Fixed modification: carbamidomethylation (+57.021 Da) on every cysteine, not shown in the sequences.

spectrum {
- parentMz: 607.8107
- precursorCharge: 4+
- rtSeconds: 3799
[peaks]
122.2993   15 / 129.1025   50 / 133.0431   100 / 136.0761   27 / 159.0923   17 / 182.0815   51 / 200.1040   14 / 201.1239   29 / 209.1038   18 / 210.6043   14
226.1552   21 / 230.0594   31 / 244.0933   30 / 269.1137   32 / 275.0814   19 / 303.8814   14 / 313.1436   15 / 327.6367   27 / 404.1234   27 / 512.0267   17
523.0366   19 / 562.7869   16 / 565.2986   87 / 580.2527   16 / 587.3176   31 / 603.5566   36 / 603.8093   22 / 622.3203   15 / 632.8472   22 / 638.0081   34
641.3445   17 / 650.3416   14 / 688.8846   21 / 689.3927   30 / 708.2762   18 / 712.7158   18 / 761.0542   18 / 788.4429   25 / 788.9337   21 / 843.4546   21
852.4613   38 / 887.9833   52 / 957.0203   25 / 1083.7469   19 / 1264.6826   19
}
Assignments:
a1: 133.0431
immonium Y: 136.0761
immonium W: 159.0923
y1: 182.0815
internal-AQ: 200.1040
internal-HA: 209.1038
internal-PK: 226.1552
internal-NE: 244.0933
y2: 269.1137
b2: 275.0814
b5^2+: 327.6367
b3: 404.1234
y5: 565.2986
p-NH3^4+: 603.5566
p-NH3^4+ isotope: 603.8093
y16^3+: 638.0081
y11^2+: 688.8846
y11^2+ isotope: 689.3927
b6-NH3: 708.2762
y13^2+: 788.4429
y14-H2O^2+: 843.4546
y14^2+: 852.4613
y15^2+: 887.9833
Candidate peptides:
1. CNEIHAQAQLWLKRDPKASY, high
Modifications: only the fixed ones
Formula: C107H166N32O31S
Calculated monoisotopic mass: 2427.2117 Da
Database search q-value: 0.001
Termini: one end was not made by the enzyme

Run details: Protease for the digest: Asp-N. Fragment spectra were generated by HCD and measured on Orbitrap Exploris 480.